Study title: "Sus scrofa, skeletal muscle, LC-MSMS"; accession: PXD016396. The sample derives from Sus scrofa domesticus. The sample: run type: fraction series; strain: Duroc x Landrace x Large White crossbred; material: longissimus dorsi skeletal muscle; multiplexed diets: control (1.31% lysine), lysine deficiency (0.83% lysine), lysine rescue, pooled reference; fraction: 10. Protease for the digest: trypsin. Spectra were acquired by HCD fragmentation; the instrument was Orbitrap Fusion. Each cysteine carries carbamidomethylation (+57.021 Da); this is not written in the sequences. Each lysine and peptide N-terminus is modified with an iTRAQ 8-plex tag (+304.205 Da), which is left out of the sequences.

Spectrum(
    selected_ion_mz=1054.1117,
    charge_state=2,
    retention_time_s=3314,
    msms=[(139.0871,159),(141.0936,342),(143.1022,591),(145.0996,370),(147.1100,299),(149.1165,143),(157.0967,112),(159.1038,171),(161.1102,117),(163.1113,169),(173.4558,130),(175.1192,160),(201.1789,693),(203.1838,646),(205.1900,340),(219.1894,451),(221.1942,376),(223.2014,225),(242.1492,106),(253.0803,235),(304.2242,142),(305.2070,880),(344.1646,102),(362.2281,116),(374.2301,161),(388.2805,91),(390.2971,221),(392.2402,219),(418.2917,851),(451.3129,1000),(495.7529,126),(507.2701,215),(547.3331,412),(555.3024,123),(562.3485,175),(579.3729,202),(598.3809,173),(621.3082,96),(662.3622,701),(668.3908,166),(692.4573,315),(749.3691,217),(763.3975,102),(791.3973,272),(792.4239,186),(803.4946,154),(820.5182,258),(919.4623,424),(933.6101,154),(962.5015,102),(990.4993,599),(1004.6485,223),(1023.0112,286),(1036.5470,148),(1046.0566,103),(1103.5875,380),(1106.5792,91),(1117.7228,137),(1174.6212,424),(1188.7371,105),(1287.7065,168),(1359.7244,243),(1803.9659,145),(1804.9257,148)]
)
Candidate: IEDEQALAIQLQK [low]; IEDEQALALQLQK [low]
Leucine and isoleucine cannot be told apart here.
Identified fragments under the best match:
m/z 242.15: int(IQ)
m/z 390.30: a1
m/z 418.29: b1
m/z 451.31: y1
m/z 547.33: b2
m/z 562.35: y2-NH3
m/z 579.37: y2
m/z 662.36: b3
m/z 692.46: y3
m/z 791.40: b4
m/z 803.49: y4-NH3
m/z 820.52: y4
m/z 919.46: b5
m/z 933.61: y5
m/z 962.50: a6
m/z 990.50: b6
m/z 1004.65: y6
m/z 1103.59: b7
m/z 1117.72: y7
m/z 1174.62: b8
m/z 1188.74: y8
m/z 1287.71: b9